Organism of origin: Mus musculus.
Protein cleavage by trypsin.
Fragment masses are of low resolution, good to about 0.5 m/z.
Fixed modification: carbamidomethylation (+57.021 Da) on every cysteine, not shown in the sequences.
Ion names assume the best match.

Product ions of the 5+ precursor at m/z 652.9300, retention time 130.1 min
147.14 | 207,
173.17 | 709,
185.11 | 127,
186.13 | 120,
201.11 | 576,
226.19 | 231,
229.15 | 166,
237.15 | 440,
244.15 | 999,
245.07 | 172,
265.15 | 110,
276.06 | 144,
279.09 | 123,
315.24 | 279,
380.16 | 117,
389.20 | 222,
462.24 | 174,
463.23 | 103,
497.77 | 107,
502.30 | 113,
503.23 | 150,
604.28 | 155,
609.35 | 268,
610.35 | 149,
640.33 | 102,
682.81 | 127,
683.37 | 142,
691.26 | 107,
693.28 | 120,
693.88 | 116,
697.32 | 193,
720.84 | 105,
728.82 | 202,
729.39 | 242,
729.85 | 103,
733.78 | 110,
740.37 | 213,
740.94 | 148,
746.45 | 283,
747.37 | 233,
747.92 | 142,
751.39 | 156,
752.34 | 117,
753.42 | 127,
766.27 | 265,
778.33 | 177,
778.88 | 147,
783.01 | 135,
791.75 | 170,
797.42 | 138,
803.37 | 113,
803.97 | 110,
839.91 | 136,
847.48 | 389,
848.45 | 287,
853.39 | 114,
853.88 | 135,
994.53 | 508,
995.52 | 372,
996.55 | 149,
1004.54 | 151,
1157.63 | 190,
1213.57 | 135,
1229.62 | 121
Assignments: y1+ (147.14), y2+ (244.15), y3+ (315.24), y4+ (462.24), y5+ (609.35), y6+ (746.45), y7+ (847.48), y8+ (994.53), y8++ (497.77), y9+ (1157.63), y13++ (778.33), b2+ (201.11), b11++ (682.81), b12++ (740.37), b14++ (853.39), y2-H2O+ (226.19), a2+ (173.17)
Assignment: VTYDVNRDKLCDLLVANNYFTHFFAPK
Probability correct: 99%
Modified residues: only the fixed ones
Formula: C150H222N38O42S
Monoisotopic mass: 3259.6125 Da
Mass error: +0.4 ppm
Share of listed intensity explained: 43%
Backbone bonds with an ion: 13 of 26
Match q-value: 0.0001
Protein's organism: Mus musculus
Stretches of unproven order: V1-T2, Y3-C11, V15-N18